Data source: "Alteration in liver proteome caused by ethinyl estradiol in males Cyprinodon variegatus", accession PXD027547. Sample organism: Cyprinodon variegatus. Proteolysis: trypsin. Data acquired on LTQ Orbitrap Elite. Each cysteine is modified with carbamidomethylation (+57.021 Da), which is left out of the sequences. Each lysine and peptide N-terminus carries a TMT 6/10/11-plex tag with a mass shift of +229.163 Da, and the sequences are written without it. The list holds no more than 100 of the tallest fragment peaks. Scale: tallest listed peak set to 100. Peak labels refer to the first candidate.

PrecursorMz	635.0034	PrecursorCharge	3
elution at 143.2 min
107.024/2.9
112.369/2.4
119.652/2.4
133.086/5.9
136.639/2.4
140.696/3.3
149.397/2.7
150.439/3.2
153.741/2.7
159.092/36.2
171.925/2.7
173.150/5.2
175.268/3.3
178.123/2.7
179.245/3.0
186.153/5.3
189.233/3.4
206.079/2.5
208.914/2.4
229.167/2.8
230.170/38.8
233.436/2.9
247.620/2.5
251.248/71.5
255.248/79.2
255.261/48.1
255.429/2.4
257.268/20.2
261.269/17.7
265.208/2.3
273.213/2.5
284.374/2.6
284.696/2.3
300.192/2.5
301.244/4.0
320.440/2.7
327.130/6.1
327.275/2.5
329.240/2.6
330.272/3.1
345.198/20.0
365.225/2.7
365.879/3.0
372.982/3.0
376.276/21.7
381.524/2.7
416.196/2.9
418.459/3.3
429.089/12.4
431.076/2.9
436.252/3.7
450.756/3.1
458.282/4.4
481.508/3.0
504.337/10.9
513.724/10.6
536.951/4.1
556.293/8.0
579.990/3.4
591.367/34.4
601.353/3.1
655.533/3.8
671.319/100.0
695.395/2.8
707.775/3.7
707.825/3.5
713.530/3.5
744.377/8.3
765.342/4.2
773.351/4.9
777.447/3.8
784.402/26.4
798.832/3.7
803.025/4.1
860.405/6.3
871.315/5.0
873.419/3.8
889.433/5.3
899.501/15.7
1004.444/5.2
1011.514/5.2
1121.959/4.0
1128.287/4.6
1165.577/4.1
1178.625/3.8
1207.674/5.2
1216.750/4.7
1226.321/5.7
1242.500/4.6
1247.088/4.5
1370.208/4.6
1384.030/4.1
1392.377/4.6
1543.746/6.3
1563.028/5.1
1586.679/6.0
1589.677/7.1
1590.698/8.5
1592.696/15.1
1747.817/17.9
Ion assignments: immonium W (159.09); whole tag (230.17); int. PND (327.13); b1 (345.20); y1 (376.28); y2 (504.34); b3 (556.29); y3 (591.37); b4 (671.32); y4 (777.45); b5 (784.40)
Shortlist:
- DPNDLLNDWSQK [99%]
Modifications: only the fixed ones | Chemical formula: C78[13C]8H133N19[15N]2O27 | Monoisotopic mass: 1901.9889 Da | Matched intensity: 33% | Bond coverage: 8 of 11 | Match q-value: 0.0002 | Order not fixed by the main ion series: P2-N3, L6-D8